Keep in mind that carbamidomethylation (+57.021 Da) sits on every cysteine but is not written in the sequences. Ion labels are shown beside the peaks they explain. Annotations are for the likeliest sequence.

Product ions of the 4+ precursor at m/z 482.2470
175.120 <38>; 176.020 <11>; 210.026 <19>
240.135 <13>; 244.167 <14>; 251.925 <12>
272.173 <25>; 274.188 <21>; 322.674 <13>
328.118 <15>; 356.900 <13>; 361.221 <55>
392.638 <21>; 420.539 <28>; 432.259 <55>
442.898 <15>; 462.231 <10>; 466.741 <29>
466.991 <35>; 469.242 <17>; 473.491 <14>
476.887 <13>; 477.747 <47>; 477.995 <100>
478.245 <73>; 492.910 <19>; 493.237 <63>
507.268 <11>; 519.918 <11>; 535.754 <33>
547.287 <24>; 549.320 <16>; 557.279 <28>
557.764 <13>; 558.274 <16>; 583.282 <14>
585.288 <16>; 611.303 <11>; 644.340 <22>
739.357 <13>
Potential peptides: none found
Neutral mass: 1924.959 Da

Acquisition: The enzyme used for digestion was trypsin. Source instrument: Q Exactive.